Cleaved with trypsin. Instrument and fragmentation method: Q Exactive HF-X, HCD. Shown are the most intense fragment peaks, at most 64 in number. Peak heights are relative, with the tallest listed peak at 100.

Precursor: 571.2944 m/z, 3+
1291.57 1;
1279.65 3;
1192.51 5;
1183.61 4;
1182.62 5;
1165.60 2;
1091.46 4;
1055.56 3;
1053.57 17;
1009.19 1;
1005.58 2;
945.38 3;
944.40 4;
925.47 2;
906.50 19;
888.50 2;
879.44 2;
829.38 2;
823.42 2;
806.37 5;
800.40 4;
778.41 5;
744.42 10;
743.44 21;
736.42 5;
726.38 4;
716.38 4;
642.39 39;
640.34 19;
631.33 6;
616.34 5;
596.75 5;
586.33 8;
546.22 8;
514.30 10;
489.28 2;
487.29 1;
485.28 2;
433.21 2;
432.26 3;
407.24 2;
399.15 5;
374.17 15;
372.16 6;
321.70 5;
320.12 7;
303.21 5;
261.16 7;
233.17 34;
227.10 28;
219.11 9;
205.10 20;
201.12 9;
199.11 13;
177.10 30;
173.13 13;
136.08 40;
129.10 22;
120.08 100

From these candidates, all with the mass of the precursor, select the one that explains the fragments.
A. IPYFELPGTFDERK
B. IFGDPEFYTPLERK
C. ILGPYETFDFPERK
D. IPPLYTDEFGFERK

Answer: B
The matched b and y ions number 3 for A, 13 for B, 2 for C and 3 for D.

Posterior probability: 99%
Annotation: 120.08 (immonium F) | 129.10 (y1-H2O) | 136.08 (immonium Y) | 199.11 (int(TP)) | 227.10 (int(PE)) | 233.17 (a2) | 261.16 (b2) | 303.21 (y2) | 320.12 (int(FGD)) | 321.70 (y5 2+) | 374.17 (int(PEF)) | 399.15 (int(GDPE)) | 432.26 (y3) | 433.21 (b4) | 631.33 (y10-H2O 2+) | 640.34 (y10 2+) | 642.39 (y5) | 743.44 (y6) | 806.37 (b7) | 888.50 (y7-H2O) | 906.50 (y7) | 1053.57 (y8) | 1165.60 (y9-NH3) | 1182.62 (y9) | 1279.65 (y10)
Probable second peptide in the scan: GFAFVTFDDHDTVDK (3+, m/z 571.93): 205.10 (b2) | 944.40 (y8) | 1091.46 (y9) | 1192.51 (y10) | 1291.57 (y11)